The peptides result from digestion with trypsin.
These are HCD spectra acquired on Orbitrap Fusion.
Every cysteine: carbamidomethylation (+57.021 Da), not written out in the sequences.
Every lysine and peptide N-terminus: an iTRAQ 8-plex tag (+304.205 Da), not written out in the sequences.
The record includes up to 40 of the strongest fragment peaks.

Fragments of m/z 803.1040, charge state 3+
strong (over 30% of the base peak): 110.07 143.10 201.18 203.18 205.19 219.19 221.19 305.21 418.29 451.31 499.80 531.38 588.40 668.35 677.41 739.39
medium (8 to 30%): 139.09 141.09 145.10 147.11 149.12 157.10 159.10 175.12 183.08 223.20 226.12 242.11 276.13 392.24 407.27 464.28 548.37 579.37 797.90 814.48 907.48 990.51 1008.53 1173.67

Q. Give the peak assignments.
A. 451.31 y1 +K, 677.41 y3 +PE, 814.48 y4 +H, 464.28 y5^2 +L, 392.24 b1 +S, 668.35 b3 +FE, 739.39 b4 +A, 907.48 b6 +PA, 1008.53 b7 +T, 990.51 b7-H2O, 110.07 immonium H

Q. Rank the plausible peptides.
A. SFEAPATINSASLHPEK
P(correct): 0.99

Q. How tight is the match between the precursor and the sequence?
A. The calculated m/z equals 803.1074; accordingly, the error equals -4.3 ppm.

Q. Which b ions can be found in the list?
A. b1, b3, b4, b6 and b7.

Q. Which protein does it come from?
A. Serine-threonine kinase receptor-associated protein (STRAP, A0A8D2C8Q0), residues 232 to 248 (shared; other genes: 1).

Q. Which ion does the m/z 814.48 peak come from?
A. The ion at m/z 814.48 is y4, corresponding to the last 4 residues (HPEK), charge 1+.